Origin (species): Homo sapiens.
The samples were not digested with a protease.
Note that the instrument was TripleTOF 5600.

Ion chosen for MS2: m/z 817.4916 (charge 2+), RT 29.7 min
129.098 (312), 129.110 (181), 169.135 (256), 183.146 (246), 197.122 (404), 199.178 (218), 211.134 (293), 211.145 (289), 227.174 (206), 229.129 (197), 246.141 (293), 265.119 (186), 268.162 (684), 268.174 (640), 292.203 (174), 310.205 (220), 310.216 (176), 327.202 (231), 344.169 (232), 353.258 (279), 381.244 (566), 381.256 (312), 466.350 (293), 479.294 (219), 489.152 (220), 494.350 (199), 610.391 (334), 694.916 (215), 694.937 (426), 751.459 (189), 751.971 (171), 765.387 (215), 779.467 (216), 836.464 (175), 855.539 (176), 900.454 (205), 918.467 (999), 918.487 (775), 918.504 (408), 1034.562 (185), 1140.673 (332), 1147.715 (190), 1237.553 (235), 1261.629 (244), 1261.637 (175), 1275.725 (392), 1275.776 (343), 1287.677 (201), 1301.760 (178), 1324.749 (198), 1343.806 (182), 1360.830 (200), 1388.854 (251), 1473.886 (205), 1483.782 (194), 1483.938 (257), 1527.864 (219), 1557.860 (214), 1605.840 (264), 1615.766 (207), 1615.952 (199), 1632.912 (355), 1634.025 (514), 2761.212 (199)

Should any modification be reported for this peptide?
Nope.

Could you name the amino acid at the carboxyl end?
Asparagine, symbol N.

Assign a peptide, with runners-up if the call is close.
LPVAINGNGPTKILLN
Posterior probability: 99%
Other candidates: nothing close

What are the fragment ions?
a2	183.146
b2	211.145
y2	246.141
int(PVA)	268.162
b3-H2O	292.203
b3	310.216
int(PTK)	327.202
a4	353.258
b4	381.244
int(PVAI)	381.256
b5	494.350
b14 2+	694.916
b15 2+	751.459
b15 2+ iso1	751.971
b8	779.467
b9	836.464
y8	855.539
b11	1034.562
y11	1140.673
b13	1275.725
y13	1324.749
a14	1360.830
b14	1388.854
b15-H2O	1483.938

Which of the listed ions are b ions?
b2, b3, b4, b5, b8, b9, b11, b13, b14 and b15.

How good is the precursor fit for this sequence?
Calc. m/z 817.4854, error +7.6 ppm.

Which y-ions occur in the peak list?
y2, y8, y11 and y13.

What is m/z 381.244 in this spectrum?
m/z 381.244 is b4: the first 4 residues (LPVA), charge 1+.